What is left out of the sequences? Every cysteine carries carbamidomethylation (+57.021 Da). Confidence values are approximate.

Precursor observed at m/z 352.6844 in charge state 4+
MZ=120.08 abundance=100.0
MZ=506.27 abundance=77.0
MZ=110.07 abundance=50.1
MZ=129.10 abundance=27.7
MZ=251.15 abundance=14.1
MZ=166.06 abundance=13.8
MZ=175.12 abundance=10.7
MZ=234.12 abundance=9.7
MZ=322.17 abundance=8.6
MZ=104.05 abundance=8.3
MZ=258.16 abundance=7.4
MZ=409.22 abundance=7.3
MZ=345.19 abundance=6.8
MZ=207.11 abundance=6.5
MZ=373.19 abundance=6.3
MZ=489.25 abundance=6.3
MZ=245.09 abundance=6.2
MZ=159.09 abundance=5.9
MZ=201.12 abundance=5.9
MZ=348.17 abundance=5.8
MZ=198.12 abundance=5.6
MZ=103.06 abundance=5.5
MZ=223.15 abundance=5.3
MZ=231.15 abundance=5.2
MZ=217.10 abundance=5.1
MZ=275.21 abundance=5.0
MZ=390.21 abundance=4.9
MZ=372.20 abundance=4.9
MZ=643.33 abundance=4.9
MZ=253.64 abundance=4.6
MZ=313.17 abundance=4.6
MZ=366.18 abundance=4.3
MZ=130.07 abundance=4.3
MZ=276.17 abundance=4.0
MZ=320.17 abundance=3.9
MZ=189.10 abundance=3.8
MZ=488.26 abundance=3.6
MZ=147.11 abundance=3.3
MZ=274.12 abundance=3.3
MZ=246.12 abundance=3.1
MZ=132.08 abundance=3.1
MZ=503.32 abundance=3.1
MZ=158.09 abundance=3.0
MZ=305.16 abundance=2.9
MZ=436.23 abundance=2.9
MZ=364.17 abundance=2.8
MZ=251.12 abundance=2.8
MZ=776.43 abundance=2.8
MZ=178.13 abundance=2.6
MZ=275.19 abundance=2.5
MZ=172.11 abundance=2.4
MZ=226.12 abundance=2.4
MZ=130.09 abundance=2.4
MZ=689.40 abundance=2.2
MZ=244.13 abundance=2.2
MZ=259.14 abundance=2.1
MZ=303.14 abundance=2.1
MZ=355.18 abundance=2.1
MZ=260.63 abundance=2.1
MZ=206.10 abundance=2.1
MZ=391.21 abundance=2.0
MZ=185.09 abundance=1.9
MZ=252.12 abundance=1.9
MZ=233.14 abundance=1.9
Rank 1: KFNFDIHPSFR
Confidence in the match: secure
Alternatives: none found
Modified residues: none | Elemental formula: C67H94N18O16 | Calculated monoisotopic mass: 1406.7095 Da | Mass error: -0.7 ppm | Matched intensity: 65% | Bonds covered: 7 of 10 | Organism: Neurospora crassa | Residues whose order the peaks leave open: K1-F2, D5-I6, S9-F10
Peak identities:
120.08 → imm. F
506.27 → y4
110.07 → imm. H
251.15 → internal IH
175.12 → y1
322.17 → y5++
258.16 → b2-H2O
409.22 → y3
373.19 → b3-NH3
489.25 → y4-NH3
223.15 → internal IH-CO
390.21 → b3
372.20 → b3-H2O
643.33 → y5
253.64 → y4++
313.17 → y5-H2O++
366.18 → internal DIH
276.17 → b2
488.26 → y4-H2O
158.09 → y1-NH3
305.16 → y2-NH3
436.23 → y7++
259.14 → b2-NH3
260.63 → b4-NH3++
391.21 → y3-H2O
185.09 → internal PS

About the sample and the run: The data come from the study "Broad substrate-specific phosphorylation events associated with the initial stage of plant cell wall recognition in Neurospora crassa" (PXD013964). The material is from Neurospora crassa. Recorded for this sample: strain: FGSC 2489; genotype: wild type; medium: Vogel's salts, pre-grown on 2% sucrose; treatment: D-galacturonic acid + L-rhamnose; dose: 1 mM each; time: 2 minute. Protease used: trypsin. Acquisition instrument: Q Exactive.